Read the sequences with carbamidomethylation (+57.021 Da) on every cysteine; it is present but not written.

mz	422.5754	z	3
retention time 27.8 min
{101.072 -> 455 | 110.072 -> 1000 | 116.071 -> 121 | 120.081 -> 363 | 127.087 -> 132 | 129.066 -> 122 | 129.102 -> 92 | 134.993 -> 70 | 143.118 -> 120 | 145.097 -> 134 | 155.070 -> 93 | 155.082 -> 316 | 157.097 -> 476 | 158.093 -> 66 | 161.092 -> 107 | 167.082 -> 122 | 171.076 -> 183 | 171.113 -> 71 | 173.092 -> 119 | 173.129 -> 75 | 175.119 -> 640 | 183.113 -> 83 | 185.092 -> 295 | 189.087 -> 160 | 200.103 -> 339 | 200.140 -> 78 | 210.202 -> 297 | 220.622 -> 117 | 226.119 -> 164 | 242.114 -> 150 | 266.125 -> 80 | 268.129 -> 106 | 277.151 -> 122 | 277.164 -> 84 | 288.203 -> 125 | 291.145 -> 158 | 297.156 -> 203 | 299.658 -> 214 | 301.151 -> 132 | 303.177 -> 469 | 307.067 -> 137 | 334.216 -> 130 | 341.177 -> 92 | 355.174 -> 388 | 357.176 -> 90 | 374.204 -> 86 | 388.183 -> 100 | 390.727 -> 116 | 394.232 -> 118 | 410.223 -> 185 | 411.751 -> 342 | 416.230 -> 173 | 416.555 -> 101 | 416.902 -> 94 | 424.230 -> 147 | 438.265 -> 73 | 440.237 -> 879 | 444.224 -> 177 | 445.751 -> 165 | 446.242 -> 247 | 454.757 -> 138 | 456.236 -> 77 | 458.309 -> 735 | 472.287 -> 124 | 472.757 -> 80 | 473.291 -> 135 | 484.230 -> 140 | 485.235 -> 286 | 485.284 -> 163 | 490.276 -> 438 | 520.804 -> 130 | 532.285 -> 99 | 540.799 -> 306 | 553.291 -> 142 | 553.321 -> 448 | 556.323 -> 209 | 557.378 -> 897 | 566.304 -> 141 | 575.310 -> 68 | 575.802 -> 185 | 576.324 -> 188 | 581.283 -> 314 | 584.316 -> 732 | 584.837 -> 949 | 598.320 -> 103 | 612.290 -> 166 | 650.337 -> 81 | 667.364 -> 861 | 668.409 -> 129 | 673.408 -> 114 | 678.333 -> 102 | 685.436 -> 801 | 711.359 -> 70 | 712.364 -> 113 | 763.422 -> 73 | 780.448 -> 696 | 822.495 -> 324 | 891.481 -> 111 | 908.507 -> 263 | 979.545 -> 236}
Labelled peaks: 175.12 is y1, 288.20 is y2, 458.31 is y4, 557.38 is y5, 685.44 is y6, 822.50 is y7, 411.75 is y7^2, 485.28 is y8^2, 520.80 is y9^2, 556.32 is y10^2, 584.84 is y11^2, 155.08 is b2, 226.12 is b3, 297.16 is b4, 444.22 is b5, 581.28 is b6, 291.15 is b6^2, 355.17 is b7^2, 158.09 is y1-17, 668.41 is y6-17, 576.32 is y11-17^2, 127.09 is a2, 416.23 is a5, 553.29 is a6, 416.90 is prec-17^3, 200.10 is internal GAA, 484.23 is internal AFHQ, 101.07 is immonium Q, 110.07 is immonium H, 120.08 is immonium F
Interpretation: PGAAFHQVGLLR, very high
Mods: none; Chemical formula: C58H92N18O14; Calculated mass: 1264.7040 Da; Cleavages seen: 10 of 11; Taxon: Homo sapiens

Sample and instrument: Taxonomy: Homo sapiens. Sample conditions: strain: U2OS; material: cells; method: Q Exactive HF; fraction: F6. Proteolysis: trypsin. Fragmentation used: HCD.